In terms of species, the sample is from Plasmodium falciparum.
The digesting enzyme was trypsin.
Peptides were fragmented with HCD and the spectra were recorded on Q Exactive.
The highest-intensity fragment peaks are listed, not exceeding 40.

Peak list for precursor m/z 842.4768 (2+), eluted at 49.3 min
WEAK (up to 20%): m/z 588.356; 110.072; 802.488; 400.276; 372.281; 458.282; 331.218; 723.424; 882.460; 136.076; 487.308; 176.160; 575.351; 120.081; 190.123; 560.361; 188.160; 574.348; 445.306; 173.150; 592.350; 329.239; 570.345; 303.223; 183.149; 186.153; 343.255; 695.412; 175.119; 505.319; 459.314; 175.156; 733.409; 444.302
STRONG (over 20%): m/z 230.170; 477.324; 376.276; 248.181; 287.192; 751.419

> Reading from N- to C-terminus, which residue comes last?
It is lysine (K).

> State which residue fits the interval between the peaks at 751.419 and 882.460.
Delta = 131.041; match: methionine (M) (residue mass 131.040).

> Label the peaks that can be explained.
ion	m/z
y1	376.28
y2	477.32
y3	592.35
y5	802.49
b1	287.19
b2	400.28
b3	487.31
b4	588.36
b5	751.42
b6	882.46
b4-H2O	570.35
b5-H2O	733.41
a2	372.28
a3	459.31
a4	560.36
a5	723.42
immonium Y	136.08
tag ion	230.17

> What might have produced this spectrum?
(tmt)-GISTYMPIDTK(tmt)
Confidence: 0.95
Alternative assignments: none close

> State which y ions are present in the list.
y1, y2, y3 and y5.

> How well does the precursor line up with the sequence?
The error is +4.2 ppm relative to the theoretical m/z of 842.4732.

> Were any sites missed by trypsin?
There are none.